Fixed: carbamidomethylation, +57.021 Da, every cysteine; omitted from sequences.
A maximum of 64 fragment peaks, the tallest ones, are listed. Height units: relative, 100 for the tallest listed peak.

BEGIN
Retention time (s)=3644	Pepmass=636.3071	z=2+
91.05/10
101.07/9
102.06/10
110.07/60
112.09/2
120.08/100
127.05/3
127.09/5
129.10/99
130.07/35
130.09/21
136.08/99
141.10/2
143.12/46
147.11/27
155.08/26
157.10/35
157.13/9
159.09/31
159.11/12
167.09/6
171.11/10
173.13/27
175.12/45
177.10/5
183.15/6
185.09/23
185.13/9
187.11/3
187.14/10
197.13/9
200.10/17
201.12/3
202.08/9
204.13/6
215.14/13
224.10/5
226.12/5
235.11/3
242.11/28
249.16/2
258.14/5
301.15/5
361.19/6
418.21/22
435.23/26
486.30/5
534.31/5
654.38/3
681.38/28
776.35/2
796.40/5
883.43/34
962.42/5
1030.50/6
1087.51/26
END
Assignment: SPGFSDFVPYR (0.99)
Elemental formula: C60H82N14O17; Monoisotopic mass: 1270.5982 Da; Precursor mass error: +1.1 ppm; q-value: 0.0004
Peak labels: y1 at 175.12 | y3 at 435.23 | y4 at 534.31 | y5 at 681.38 | y6 at 796.40 | y7 at 883.43 | y8 at 1030.50 | y9 at 1087.51 | b2 at 185.09 | b3 at 242.11 | y3-NH3 at 418.21 | b3-H2O at 224.10 | a2 at 157.10 | internal PG-CO at 127.09 | internal PG at 155.08 | internal VP at 197.13 | internal FS at 235.11 | R-NH3 immonium at 112.09 | F immonium at 120.08 | Y immonium at 136.08

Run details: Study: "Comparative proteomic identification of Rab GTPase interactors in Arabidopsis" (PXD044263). Sample from Arabidopsis thaliana. Sample conditions: strain: Col-0; material: roots; treatment: naphthyl acetic acid; dose: 5 µM; time: 3 days after treatment (17 days growth); medium: 0.3x Murashige and Skoog, 1% sucrose, liquid; extract: anti-GFP co-immunoprecipitation of crosslinked microsomes. Digestion protease: trypsin. Mass spectrometer: Q Exactive.